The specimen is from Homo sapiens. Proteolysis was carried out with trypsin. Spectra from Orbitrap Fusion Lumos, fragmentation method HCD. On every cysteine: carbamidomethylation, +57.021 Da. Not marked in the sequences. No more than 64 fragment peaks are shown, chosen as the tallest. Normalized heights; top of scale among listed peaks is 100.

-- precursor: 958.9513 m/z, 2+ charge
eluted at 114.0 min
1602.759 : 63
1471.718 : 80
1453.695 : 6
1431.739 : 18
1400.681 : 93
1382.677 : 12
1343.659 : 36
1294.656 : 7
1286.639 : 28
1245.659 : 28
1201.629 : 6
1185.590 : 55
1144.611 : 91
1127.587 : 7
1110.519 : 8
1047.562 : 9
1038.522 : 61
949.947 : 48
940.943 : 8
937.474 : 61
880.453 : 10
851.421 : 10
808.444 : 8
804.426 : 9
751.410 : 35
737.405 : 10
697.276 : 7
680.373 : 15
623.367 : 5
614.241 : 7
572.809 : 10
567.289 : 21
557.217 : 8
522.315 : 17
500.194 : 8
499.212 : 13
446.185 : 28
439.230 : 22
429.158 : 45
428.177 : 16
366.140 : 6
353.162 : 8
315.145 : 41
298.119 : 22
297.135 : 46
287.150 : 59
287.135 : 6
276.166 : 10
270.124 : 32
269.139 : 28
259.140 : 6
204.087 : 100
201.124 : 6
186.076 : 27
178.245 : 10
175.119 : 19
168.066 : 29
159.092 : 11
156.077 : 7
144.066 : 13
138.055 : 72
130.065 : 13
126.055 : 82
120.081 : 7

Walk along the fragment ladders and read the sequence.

With a charge of 2+, the precursor at m/z 958.9513 amounts to 1915.888 Da as a neutral molecule.

y series, C-terminal residue first, counted from water plus a proton (19.018):
y1 175.119: +156.101 = R
y2 276.166: +101.047 = T
y3 439.230: +163.064 = Y
y4 567.289: +128.059 = Q
y5 680.373: +113.084 = L/I
y6 751.410: +71.037 = A
y7 880.453: +129.043 = E
y8 937.474: +57.021 = G
y9 1038.522: +101.048 = T
y10 1185.590: +147.068 = F
y11 1286.639: +101.049 = T
y12 1343.659: +57.020 = G
y13 1400.681: +57.022 = G
y14 1471.718: +71.037 = A
y15 1602.759: +131.041 = M
Subtracting the last y ion from MH+: 314.14 = a gap consistent with Q + W

b ladder, read from the N-terminal end, beginning with a proton (1.007):
b2 315.145: +314.138 = a gap consistent with Q + W
b3 446.185: +131.040 = M

That gives [314.138 Da]MAGGTFTGEALQYTR; these steps do not settle the rest. Mass does not tell L from I, so L stands for either.

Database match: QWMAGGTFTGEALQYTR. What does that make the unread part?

314.138 = QW (calculated 314.138)
Its calculated mass is 1915.889 Da, and the precursor gives 1915.888.

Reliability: near certain
Annotated peaks:
ion	m/z
y1	175.119
y2	276.166
y3	439.230
y4	567.289
y5	680.373
y6	751.410
y7	880.453
y8	937.474
y9	1038.522
y10	1185.590
y11	1286.639
y12	1343.659
y13	1400.681
y14	1471.718
y15	1602.759
b2	315.145
b3	446.185
y2-NH3	259.140
y13-H2O	1382.677
y14-H2O	1453.695
b2-H2O	297.135
b2-NH3	298.119
b3-H2O	428.177
b3-NH3	429.158
b4-H2O	499.212
b4-NH3	500.194
b5-NH3	557.217
b6-NH3	614.241
a2	287.150
precursor-H2O²⁺	949.947
int. AGGT	287.135
imm F	120.081
imm W	159.092